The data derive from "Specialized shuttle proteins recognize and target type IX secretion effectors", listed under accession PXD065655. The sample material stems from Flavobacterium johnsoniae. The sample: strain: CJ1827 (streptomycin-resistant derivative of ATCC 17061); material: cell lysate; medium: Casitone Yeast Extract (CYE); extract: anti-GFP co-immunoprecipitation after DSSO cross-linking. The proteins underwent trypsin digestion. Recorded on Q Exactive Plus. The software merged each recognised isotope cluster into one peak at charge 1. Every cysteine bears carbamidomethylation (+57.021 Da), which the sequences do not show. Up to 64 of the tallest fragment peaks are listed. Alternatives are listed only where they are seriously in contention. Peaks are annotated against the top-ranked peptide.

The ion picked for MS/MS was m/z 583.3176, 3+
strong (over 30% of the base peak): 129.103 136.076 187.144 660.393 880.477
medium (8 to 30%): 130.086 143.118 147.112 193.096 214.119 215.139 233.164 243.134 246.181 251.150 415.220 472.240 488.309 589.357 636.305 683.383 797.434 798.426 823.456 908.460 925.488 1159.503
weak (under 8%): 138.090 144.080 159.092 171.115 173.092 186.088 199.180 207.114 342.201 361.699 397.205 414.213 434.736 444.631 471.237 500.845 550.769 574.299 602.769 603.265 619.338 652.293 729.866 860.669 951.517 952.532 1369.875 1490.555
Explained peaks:
  147.112 y1
  246.181 y2
  488.309 y4
  589.357 y5
  660.393 y6
  823.456 y7
  880.477 y8
  951.517 y9
  251.150 b2
  414.213 b3
  471.237 b4
  683.383 b6
  342.201 b6++
  797.434 b7
  434.736 b8++
  925.488 b9
  129.103 y1-H2O
  130.086 y1-NH3
  574.299 y11-NH3++
  908.460 b9-NH3
  173.092 int AT
  186.088 int NA
  187.144 int TL-CO
  214.119 int VN
  215.139 int TL
  243.134 int LE
  415.220 int ATLE
  136.076 imm Y
Proposed sequence: IHYGIVNAGYATLEVK
Match probability: 0.99
Modified residues: none
Chemical formula: C81H126N20O23
Precursor mass error: +0.3 ppm
Share of listed intensity explained: 77%
Bond coverage: 12 of 15
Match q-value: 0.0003
Species: Flavobacterium johnsoniae
Precursor neutral mass: 1746.931 Da
Residues whose order the peaks leave open: I1-H2, I5-V6, L13-E14